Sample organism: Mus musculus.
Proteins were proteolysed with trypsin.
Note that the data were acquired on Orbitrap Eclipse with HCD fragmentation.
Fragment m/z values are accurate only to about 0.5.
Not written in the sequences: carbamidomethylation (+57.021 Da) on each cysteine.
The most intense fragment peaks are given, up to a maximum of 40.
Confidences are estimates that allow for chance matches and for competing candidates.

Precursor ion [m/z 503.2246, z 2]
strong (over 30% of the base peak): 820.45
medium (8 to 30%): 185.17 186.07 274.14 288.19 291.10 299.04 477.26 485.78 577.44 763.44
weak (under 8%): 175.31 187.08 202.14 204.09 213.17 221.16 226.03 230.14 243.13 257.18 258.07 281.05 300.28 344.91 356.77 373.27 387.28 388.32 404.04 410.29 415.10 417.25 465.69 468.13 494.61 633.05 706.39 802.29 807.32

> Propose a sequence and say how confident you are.
GQGGECEIR (99%)

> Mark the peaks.
175.31,y1
288.19,y2
417.25,y3
577.44,y4
706.39,y5
763.44,y6
820.45,y7
186.07,b2
243.13,b3
226.03,b3-NH3

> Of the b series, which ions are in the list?
b2 and b3.

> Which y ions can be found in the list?
y1, y2, y3, y4, y5, y6 and y7.